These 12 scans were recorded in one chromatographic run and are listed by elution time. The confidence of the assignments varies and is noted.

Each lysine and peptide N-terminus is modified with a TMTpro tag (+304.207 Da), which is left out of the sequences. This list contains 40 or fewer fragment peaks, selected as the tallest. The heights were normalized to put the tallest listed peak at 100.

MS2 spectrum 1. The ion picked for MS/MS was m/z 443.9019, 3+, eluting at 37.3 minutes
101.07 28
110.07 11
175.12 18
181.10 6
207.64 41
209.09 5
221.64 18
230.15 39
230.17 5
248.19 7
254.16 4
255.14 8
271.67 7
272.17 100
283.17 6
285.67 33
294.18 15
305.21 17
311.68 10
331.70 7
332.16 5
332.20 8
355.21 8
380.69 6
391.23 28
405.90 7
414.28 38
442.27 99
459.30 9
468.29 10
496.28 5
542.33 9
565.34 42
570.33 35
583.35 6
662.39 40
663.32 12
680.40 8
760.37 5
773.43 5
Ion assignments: 175.12 -> y1 | 272.17 -> y2 | 663.32 -> y5 | 332.16 -> y5²⁺ | 760.37 -> y6 | 380.69 -> y6²⁺ | 442.27 -> b1 | 221.64 -> b1²⁺ | 570.33 -> b2 | 285.67 -> b2²⁺ | 254.16 -> y2-H2O | 255.14 -> y2-NH3 | 355.21 -> y3-H3PO4 | 468.29 -> y4-H3PO4 | 565.34 -> y5-H3PO4 | 283.17 -> y5-H3PO4²⁺ | 662.39 -> y6-H3PO4 | 331.70 -> y6-H3PO4²⁺ | 414.28 -> a1 | 542.33 -> a2 | 101.07 -> Q immonium | 110.07 -> H immonium | 305.21 -> intact tag
Peptide: HQPPLT[+79.9663]PR
Certainty: 0.99
Elemental formula: C50[13C]7H94N15[15N]2O17P | Theoretical neutral mass: 1328.6927 Da | Matched intensity: 73% | Bonds covered: 5 of 7 | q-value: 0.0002 | Order not fixed by the main ion series: P4-T6

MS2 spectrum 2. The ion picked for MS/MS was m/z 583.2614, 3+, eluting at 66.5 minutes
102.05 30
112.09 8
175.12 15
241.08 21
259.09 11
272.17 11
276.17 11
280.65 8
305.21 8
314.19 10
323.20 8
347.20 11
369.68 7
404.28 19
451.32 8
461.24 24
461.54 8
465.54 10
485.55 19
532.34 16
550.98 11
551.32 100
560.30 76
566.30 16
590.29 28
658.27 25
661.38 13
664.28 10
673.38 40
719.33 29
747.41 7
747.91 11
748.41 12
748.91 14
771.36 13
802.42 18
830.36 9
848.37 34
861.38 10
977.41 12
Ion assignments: 175.12 -> y1 | 276.17 -> y2 | 347.20 -> y3 | 461.24 -> y4 | 590.29 -> y5 | 719.33 -> y6 | 848.37 -> y7 | 977.41 -> y8 | 658.27 -> b3 | 771.36 -> b4 | 830.36 -> y7-H2O | 560.30 -> b3-H3PO4 | 673.38 -> b4-H3PO4 | 802.42 -> b5-H3PO4 | 241.08 -> int. EE-H2O | 259.09 -> int. EE | 102.05 -> E immonium | 112.09 -> R-NH3 immonium | 305.21 -> intact tag
Peptide: AS[+79.9663]DLEEEENATR
Certainty: 0.98
Elemental formula: C61[13C]7H112N17[15N]2O32P | Theoretical neutral mass: 1746.7634 Da | Matched intensity: 56% | Bonds covered: 9 of 11 | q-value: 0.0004 | Order not fixed by the main ion series: A1-D3

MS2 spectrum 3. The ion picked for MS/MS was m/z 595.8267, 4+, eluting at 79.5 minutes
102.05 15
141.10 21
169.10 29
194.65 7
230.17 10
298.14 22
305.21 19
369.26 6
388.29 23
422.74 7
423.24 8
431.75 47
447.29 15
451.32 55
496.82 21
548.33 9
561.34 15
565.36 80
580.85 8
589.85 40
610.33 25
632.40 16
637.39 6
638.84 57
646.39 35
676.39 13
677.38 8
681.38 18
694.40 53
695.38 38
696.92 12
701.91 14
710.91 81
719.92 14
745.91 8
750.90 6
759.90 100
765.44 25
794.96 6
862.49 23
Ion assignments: 451.32 -> y1 | 565.36 -> y2 | 694.40 -> y3 | 765.44 -> y4 | 862.49 -> y5 | 431.75 -> y5²⁺ | 369.26 -> b1²⁺ | 610.33 -> b5²⁺ | 638.84 -> b6²⁺ | 695.38 -> b7²⁺ | 759.90 -> b8²⁺ | 548.33 -> y2-NH3 | 676.39 -> y3-H2O | 677.38 -> y3-NH3 | 422.74 -> y5-H2O²⁺ | 423.24 -> y5-NH3²⁺ | 447.29 -> b3-H3PO4²⁺ | 496.82 -> b4-H3PO4²⁺ | 561.34 -> b5-H3PO4²⁺ | 589.85 -> b6-H3PO4²⁺ | 646.39 -> b7-H3PO4²⁺ | 710.91 -> b8-H3PO4²⁺ | 750.90 -> b8-H2O²⁺ | 794.96 -> b10-H3PO4²⁺ | 141.10 -> int. PA-CO | 169.10 -> int. PA | 298.14 -> int. EPA | 102.05 -> E immonium | 305.21 -> intact tag
Peptide: KSS[+79.9663]VEGLEPAENK
Certainty: 0.65
Not ruled out: KS[+79.9663]SVEGLEPAENK [0.30]

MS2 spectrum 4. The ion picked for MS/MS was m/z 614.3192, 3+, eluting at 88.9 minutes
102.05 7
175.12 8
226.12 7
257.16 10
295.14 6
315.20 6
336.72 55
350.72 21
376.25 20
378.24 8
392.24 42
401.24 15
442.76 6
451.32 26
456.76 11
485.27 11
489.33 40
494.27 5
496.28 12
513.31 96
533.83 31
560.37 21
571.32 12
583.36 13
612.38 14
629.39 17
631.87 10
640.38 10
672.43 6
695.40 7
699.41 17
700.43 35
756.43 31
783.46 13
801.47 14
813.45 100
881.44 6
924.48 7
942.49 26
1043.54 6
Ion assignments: 175.12 -> y1 | 513.31 -> y4 | 257.16 -> y4²⁺ | 612.38 -> y5 | 699.41 -> y6 | 756.43 -> y7 | 813.45 -> y8 | 942.49 -> y9 | 1043.54 -> y10 | 376.25 -> b1 | 489.33 -> b2 | 560.37 -> b3 | 496.28 -> y4-NH3 | 924.48 -> y9-H2O | 629.39 -> b4-H3PO4 | 700.43 -> b5-H3PO4 | 801.47 -> b6-H3PO4 | 881.44 -> b6-H2O | 226.12 -> int. PQ | 102.05 -> E immonium
Peptide: AIAS[+79.9663]ATEGGSVPQIR
Certainty: 0.99
Elemental formula: C69[13C]7H131N20[15N]2O28P | Theoretical neutral mass: 1839.9416 Da | Matched intensity: 61% | Bonds covered: 11 of 14 | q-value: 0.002 | Order not fixed by the main ion series: S4-A5, P12-I14

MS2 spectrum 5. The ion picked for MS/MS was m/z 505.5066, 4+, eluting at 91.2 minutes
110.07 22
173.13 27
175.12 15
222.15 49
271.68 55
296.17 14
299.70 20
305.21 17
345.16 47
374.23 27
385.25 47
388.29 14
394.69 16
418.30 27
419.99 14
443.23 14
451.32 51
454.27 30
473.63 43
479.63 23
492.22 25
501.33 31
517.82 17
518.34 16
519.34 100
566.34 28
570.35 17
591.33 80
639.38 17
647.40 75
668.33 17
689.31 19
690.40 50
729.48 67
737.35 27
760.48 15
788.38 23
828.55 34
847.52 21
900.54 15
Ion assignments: 451.32 -> y1 | 566.34 -> y2 | 492.22 -> b5²⁺ | 443.23 -> b5-H3PO4²⁺ | 110.07 -> H immonium | 305.21 -> intact tag
Peptide: HS[+79.9663]NLM[+15.9949]LEDLDK
Certainty: 0.30

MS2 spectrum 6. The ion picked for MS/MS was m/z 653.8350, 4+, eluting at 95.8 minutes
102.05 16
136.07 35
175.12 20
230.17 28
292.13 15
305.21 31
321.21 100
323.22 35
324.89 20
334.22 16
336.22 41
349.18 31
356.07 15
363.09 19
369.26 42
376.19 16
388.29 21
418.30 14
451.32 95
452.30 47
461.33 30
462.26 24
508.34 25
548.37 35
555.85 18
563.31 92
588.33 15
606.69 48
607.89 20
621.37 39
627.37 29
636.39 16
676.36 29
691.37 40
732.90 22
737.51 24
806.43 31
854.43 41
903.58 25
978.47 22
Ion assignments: 175.12 -> y1 | 349.18 -> y3 | 462.26 -> y4 | 563.31 -> y5 | 691.37 -> y6 | 854.43 -> y7 | 737.51 -> b1 | 369.26 -> b1²⁺ | 806.43 -> b9²⁺ | 903.58 -> b3-H3PO4 | 452.30 -> b3-H3PO4²⁺ | 676.36 -> b7-H2O²⁺ | 732.90 -> b8-H2O²⁺ | 292.13 -> int. YQ | 102.05 -> E immonium | 136.07 -> Y immonium | 305.21 -> intact tag
Peptide: KPS[+79.9663]PPSSLEM[+15.9949]YQTLSSR
Certainty: 0.98
Elemental formula: C98[13C]14H185N24[15N]4O38PS | Theoretical neutral mass: 2611.3214 Da | Matched intensity: 44% | Bonds covered: 8 of 16 | Order not fixed by the main ion series: P2-E9

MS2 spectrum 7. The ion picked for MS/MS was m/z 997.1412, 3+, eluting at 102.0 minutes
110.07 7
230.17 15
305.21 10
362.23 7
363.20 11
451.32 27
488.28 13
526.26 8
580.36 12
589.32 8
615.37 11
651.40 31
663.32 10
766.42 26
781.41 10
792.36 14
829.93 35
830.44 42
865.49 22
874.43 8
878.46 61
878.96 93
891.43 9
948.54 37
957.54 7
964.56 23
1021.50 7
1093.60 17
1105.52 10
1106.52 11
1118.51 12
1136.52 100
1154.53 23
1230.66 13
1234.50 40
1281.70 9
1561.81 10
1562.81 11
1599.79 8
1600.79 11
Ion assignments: 451.32 -> y1 | 580.36 -> y2 | 651.40 -> y3 | 766.42 -> y4 | 865.49 -> y5 | 964.56 -> y6 | 1093.60 -> y7 | 1230.66 -> y8 | 1561.81 -> y11 | 781.41 -> y11²⁺ | 829.93 -> y12²⁺ | 878.46 -> y13²⁺ | 362.23 -> b1 | 1234.50 -> b11 | 488.28 -> b3-H3PO4 | 589.32 -> b4-H3PO4 | 874.43 -> b9-H3PO4 | 1021.50 -> b10-H3PO4 | 1136.52 -> b11-H3PO4 | 363.20 -> int. PPPA | 526.26 -> int. PPPAY | 663.32 -> int. PPPAYH | 110.07 -> H immonium | 305.21 -> intact tag | 830.44 -> y12²⁺ M+1 | 878.96 -> y13²⁺ M+1 | 1562.81 -> y11 M+1
Peptide: GGS[+79.9663]TGGGGGFDPPPAYHEVVDAEK
Certainty: 0.90
Not ruled out: GGST[+79.9663]GGGGGFDPPPAYHEVVDAEK [0.05]
Elemental formula: C116[13C]14H196N29[15N]4O45P | Theoretical neutral mass: 2988.4152 Da | Matched intensity: 79% | Bonds covered: 12 of 23 | Order not fixed by the main ion series: G2-D11, P14-Y16

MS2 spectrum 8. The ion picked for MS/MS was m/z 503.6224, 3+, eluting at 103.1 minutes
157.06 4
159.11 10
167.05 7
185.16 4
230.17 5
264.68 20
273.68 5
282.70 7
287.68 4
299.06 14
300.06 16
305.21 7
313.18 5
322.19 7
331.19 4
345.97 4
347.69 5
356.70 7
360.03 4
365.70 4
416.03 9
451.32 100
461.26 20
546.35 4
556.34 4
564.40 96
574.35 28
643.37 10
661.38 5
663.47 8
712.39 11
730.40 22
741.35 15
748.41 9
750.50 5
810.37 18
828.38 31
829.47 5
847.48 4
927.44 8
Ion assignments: 451.32 -> y1 | 564.40 -> y2 | 282.70 -> y2²⁺ | 663.47 -> y3 | 750.50 -> y4 | 461.26 -> b2-H3PO4 | 574.35 -> b3-H3PO4 | 661.38 -> b4-H3PO4 | 741.35 -> b4-H2O | 748.41 -> b5-H3PO4 | 828.38 -> b5-H2O | 847.48 -> b6-H3PO4 | 927.44 -> b6-H2O | 305.21 -> intact tag
Peptide: SS[+79.9663]ISSVLK
Certainty: 0.60
Not ruled out: S[+79.9663]SISSVLK [0.35]

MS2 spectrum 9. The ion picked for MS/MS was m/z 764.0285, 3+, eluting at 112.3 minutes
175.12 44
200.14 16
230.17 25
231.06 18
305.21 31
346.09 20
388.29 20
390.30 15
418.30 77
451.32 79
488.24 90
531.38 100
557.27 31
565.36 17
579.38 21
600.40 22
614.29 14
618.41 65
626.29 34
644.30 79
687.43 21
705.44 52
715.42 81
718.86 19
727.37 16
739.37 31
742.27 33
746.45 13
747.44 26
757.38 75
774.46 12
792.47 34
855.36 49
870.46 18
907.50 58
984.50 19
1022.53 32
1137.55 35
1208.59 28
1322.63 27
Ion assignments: 175.12 -> y1 | 488.24 -> y4 | 742.27 -> y6 | 855.36 -> y7 | 418.30 -> b1 | 531.38 -> b2 | 618.41 -> b3 | 705.44 -> b4 | 792.47 -> b5 | 907.50 -> b6 | 1022.53 -> b7 | 1137.55 -> b8 | 1208.59 -> b9 | 1322.63 -> b10 | 557.27 -> y5-H3PO4 | 644.30 -> y6-H3PO4 | 757.38 -> y7-H3PO4 | 870.46 -> y8-H3PO4 | 984.50 -> y9-H3PO4 | 600.40 -> b3-H2O | 687.43 -> b4-H2O | 774.46 -> b5-H2O | 390.30 -> a1 | 231.06 -> int. DD | 346.09 -> int. DDD | 305.21 -> intact tag
Peptide: LLSSSDDDANILSS[+79.9663]PTDR
Certainty: 0.98
Elemental formula: C85[13C]7H154N23[15N]2O40P | Theoretical neutral mass: 2289.0698 Da | Matched intensity: 73% | Bonds covered: 14 of 17 | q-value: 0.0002 | Order not fixed by the main ion series: S13-S14, P15-D17

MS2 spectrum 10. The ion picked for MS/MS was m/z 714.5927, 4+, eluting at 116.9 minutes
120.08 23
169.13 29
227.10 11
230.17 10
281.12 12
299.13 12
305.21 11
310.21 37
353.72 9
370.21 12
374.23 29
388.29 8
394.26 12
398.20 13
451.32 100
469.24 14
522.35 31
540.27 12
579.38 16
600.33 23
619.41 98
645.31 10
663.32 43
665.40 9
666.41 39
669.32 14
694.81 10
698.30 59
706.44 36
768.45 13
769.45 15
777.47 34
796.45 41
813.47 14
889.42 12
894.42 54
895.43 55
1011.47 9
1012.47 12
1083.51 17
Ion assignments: 451.32 -> y1 | 579.38 -> y2 | 666.41 -> y3 | 813.47 -> y4 | 796.45 -> y4-NH3 | 663.32 -> b4-H3PO4 | 889.42 -> b6-H3PO4 | 120.08 -> F immonium | 305.21 -> intact tag
Peptide: SDSS[+79.9663]PEENGQAVLENTFSQK
Certainty: 0.50
Not ruled out: SDS[+79.9663]SPEENGQAVLENTFSQK [0.20]; S[+79.9663]DSSPEENGQAVLENTFSQK [0.20]

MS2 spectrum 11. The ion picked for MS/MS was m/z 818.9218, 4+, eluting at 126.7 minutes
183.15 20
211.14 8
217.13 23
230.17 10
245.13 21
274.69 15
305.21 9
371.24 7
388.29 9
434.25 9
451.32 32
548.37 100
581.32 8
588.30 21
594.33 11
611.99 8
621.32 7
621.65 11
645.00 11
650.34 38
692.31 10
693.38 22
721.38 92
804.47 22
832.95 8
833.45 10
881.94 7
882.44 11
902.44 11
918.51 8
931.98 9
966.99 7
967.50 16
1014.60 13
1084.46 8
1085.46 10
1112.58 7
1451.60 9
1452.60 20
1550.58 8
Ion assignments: 371.24 -> y3 | 692.31 -> y6 | 902.44 -> y8 | 1112.58 -> y10 | 621.32 -> y11²⁺ | 881.94 -> b9²⁺ | 588.30 -> b9³⁺ | 966.99 -> b11²⁺ | 645.00 -> b11³⁺ | 594.33 -> y6-H3PO4 | 804.47 -> y8-H3PO4 | 1014.60 -> y10-H3PO4 | 832.95 -> b9-H3PO4²⁺ | 305.21 -> intact tag | 833.45 -> b9-H3PO4²⁺ M+1 | 882.44 -> b9²⁺ M+1 | 967.50 -> b11²⁺ M+1
Peptide: KRDS[+79.9663]ETIEDVAVEPLPLPGS[+79.9663]PVR
Certainty: 0.50
Not ruled out: KRDSET[+79.9663]IEDVAVEPLPLPGS[+79.9663]PVR [0.30]

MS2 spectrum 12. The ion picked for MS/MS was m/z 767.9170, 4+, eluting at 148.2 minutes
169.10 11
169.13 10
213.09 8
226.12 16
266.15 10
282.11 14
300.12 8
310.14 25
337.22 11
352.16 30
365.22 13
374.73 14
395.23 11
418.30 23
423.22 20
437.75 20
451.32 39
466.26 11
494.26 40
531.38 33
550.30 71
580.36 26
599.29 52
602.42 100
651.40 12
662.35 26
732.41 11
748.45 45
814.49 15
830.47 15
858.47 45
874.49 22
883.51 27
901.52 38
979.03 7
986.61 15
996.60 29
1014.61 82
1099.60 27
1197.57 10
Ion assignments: 451.32 -> y1 | 580.36 -> y2 | 651.40 -> y3 | 748.45 -> y4 | 374.73 -> y4²⁺ | 1197.57 -> y8 | 599.29 -> y8²⁺ | 418.30 -> b1 | 531.38 -> b2 | 602.42 -> b3 | 814.49 -> b5 | 901.52 -> b6 | 1014.61 -> b7 | 874.49 -> y6-H3PO4 | 437.75 -> y6-H3PO4²⁺ | 1099.60 -> y8-H3PO4 | 550.30 -> y8-H3PO4²⁺ | 732.41 -> y12-H3PO4²⁺ | 979.03 -> y17-H3PO4²⁺ | 883.51 -> b6-H2O | 996.60 -> b7-H2O | 986.61 -> a7 | 169.10 -> int. AP | 213.09 -> int. PD | 226.12 -> int. PQ | 266.15 -> int. PAP | 282.11 -> int. PDS-H2O | 300.12 -> int. PDS | 310.14 -> int. PPD | 365.22 -> int. PAPV | 395.23 -> int. SLPP | 423.22 -> int. LPPD | 494.26 -> int. PPDLA
Peptide: LLAPDSLPPDLAPAPVPQGS[+79.9663]PAEK
Certainty: 0.98
Elemental formula: C124[13C]14H225N28[15N]4O43P | Theoretical neutral mass: 3067.6492 Da | Matched intensity: 86% | Bonds covered: 11 of 23 | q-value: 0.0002 | Order not fixed by the main ion series: P4-D5, P8-V16, P17-S20

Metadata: Experimental condition: fraction: 5. Cleaved with trypsin. Tandem mass spectra were obtained by HCD.